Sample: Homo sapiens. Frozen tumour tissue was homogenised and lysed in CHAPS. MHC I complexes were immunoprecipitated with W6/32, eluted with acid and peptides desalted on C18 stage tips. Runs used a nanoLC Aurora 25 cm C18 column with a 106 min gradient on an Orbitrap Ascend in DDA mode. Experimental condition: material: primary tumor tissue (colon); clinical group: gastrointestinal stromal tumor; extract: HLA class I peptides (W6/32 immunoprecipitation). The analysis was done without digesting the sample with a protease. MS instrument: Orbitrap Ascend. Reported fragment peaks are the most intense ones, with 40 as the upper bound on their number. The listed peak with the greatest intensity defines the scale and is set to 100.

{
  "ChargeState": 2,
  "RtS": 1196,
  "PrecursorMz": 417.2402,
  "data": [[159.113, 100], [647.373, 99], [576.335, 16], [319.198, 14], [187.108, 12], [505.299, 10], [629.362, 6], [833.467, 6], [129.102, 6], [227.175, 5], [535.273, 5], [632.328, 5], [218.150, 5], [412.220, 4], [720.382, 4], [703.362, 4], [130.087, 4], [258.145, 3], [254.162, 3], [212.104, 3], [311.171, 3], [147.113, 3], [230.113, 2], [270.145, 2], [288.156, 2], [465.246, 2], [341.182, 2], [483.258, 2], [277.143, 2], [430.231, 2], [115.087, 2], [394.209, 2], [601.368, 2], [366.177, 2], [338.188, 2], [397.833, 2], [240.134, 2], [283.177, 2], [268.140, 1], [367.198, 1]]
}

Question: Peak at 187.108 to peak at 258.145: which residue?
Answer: The difference is 71.037, which corresponds to alanine (A), residue mass 71.037.

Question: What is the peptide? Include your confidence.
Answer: SVAASVTAK
Conf.: 99%

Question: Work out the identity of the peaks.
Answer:
y1+	147.11
y2+	218.15
y3+	319.20
y5+	505.30
y6+	576.34
y7+	647.37
b2+	187.11
b3+	258.15
y1-H2O+	129.10
y1-NH3+	130.09
y7-H2O+	629.36
b3-H2O+	240.13
b4-H2O+	311.17
a2+	159.11
int(AAS-H2O)	212.10
int(AAS)	230.11
int(SVT-H2O)	270.15
int(SVT)	288.16

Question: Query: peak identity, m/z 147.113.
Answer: Assignment for m/z 147.113: y1+, i.e. the last residue (K), charge 1+.

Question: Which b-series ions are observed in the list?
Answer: b2 and b3.